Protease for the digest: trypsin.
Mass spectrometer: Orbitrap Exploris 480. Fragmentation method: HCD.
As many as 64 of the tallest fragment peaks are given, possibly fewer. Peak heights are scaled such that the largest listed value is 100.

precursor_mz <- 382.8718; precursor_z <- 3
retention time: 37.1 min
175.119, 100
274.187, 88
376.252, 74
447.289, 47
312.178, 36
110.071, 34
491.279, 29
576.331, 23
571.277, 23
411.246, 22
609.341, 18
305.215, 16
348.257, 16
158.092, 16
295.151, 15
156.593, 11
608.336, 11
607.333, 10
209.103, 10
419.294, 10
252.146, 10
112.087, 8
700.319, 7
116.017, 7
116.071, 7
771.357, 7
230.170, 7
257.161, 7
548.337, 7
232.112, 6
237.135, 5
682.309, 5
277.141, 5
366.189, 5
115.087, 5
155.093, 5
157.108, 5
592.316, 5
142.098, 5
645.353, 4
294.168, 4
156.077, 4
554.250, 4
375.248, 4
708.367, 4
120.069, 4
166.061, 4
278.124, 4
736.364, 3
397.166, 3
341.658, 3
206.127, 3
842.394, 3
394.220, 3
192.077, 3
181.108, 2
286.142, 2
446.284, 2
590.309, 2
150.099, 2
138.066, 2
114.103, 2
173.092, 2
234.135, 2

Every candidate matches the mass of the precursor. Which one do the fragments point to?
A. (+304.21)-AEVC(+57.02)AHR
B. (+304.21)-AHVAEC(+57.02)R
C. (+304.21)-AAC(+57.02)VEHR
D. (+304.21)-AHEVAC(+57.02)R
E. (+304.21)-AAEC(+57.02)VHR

Best fit: E
b and y ions matched: 5 for A, 4 for B, 7 for C, 4 for D and 13 for E.

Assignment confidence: 0.99
Assignments:
175.119 y1
312.178 y2
156.593 y2^2+
411.246 y3
206.127 y3^2+
571.277 y4
286.142 y4^2+
700.319 y5
771.357 y6
376.252 b1
447.289 b2
576.331 b3
736.364 b4
157.108 y1-H2O
158.092 y1-NH3
294.168 y2-H2O
295.151 y2-NH3
394.220 y3-NH3
554.250 y4-NH3
682.309 y5-H2O
341.658 y5-H2O^2+
348.257 a1
419.294 a2
548.337 a3
708.367 a4
237.135 int VH
397.166 int C(+57.02)VH
110.071 immonium H
112.087 immonium R-NH3
305.215 cleaved tag